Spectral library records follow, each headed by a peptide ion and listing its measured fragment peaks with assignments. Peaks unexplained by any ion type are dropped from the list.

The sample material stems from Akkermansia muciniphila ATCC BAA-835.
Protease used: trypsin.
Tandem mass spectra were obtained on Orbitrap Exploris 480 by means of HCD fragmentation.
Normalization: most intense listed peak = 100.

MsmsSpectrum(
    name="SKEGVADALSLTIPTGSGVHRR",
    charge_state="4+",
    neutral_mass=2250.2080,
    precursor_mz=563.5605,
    ms2=[(483.764, 100.0, "y9(2+)"), (590.830, 56.8, "y11(2+)"), (690.889, 54.2, "y13(2+)"), (647.372, 22.6, "y12(2+)"), (540.306, 20.8, "y10(2+)"), (758.367, 17.3, "b8"), (475.252, 9.2, "y9-NH3(2+)"), (681.884, 8.5, "y13-H2O(2+)"), (687.328, 6.8, "b7"), (322.846, 6.5, "y9(3+)"), (474.759, 6.5, "y9-H2O(2+)"), (871.453, 6.4, "b9"), (747.431, 5.6, "y14(2+)"), (175.119, 5.5, "y1"), (940.471, 5.3, "b10-H2O"), (173.128, 5.1, "internal-LS-CO"), (187.144, 4.9, "internal-LT-CO"), (949.500, 4.6, "y9-NH3"), (958.488, 4.4, "b10"), (435.238, 4.3, "y8(2+)"), (572.302, 4.2, "b6"), (966.523, 4.2, "y9"), (1154.611, 3.9, "b12-H2O"), (284.160, 3.7, "internal-SLT-H2O"), (201.123, 3.5, "internal-LS"), (501.271, 3.4, "b5"), (581.826, 2.8, "y11-H2O(2+)"), (216.134, 2.7, "b2"), (228.135, 2.6, "internal-GVA"), (384.716, 2.6, "y7(2+)"), (638.367, 2.6, "y12-H2O(2+)"), (302.169, 2.5, "internal-SLT"), (215.139, 2.5, "internal-LT"), (577.805, 2.4, "b12-H2O(2+)"), (187.072, 2.3, "internal-EG"), (853.446, 2.2, "b9-H2O"), (582.318, 2.1, "y11-NH3(2+)"), (852.442, 2.1, "y8-NH3"), (740.357, 2.0, "b8-H2O"), (738.422, 1.9, "y14-H2O(2+)"), (751.394, 1.8, "y7-NH3"), (379.687, 1.7, "b8(2+)"), (479.747, 1.6, "b10(2+)"), (1172.617, 1.5, "b12"), (258.109, 1.5, "internal-ADA")]
)
How sure: 0.98

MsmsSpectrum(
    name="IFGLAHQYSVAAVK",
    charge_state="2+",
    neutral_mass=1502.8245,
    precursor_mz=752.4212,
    ms2=[(1002.536, 100.0, "y9"), (318.181, 95.7, "b3"), (129.102, 91.7, "y1-H2O"), (695.878, 88.6, "y13(2+)"), (147.113, 84.6, "y1"), (622.343, 84.3, "y12(2+)"), (1258.659, 81.5, "b12"), (1073.574, 70.5, "y10"), (865.477, 61.4, "y8"), (1187.620, 56.5, "b11"), (501.773, 55.1, "y9(2+)"), (246.181, 53.3, "y2"), (233.164, 51.3, "a2"), (1243.678, 50.3, "y12"), (737.420, 48.8, "y7"), (130.086, 37.9, "y1-NH3"), (120.081, 35.4, "imm. F"), (639.361, 34.6, "b6"), (767.418, 34.0, "b7"), (388.255, 33.7, "y4"), (317.219, 33.2, "y3"), (261.159, 33.0, "b2"), (110.071, 31.5, "imm. H"), (1017.509, 30.9, "b9"), (537.290, 30.3, "y10(2+)"), (403.272, 27.6, "a4"), (1357.720, 27.2, "b13"), (930.481, 25.3, "b8"), (999.507, 24.4, "b9-H2O"), (389.217, 24.3, "internal-FGLA"), (611.366, 22.6, "a6"), (1116.582, 22.4, "b10"), (1098.569, 21.7, "b10-H2O"), (574.357, 20.5, "y6"), (549.790, 19.5, "b10-H2O(2+)"), (136.076, 19.1, "imm. Y"), (593.835, 17.5, "y11(2+)"), (848.455, 14.8, "y8-NH3"), (509.263, 13.9, "b9(2+)"), (558.795, 11.9, "b10(2+)"), (266.124, 11.1, "internal-HQ"), (431.267, 10.8, "b4"), (985.511, 10.0, "y9-NH3")]
)
How sure: 0.99

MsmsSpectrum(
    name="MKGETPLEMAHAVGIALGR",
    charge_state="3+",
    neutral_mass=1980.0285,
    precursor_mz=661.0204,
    ms2=[(861.455, 100.0, "y17(2+)"), (110.071, 75.2, "imm. H"), (717.897, 71.3, "y14(2+)"), (228.134, 65.1, "internal-AVG"), (756.478, 61.9, "y8"), (586.369, 53.4, "y6"), (685.436, 51.2, "y7"), (893.540, 44.7, "y9"), (104.053, 44.0, "imm. M"), (768.421, 36.7, "y15(2+)"), (617.338, 33.8, "y18(3+)"), (1095.610, 28.0, "y11"), (925.502, 25.3, "y18(2+)"), (964.578, 23.6, "y10"), (447.269, 20.5, "y9(2+)"), (175.120, 18.6, "y1"), (669.367, 17.3, "y13(2+)")]
)
How sure: 0.99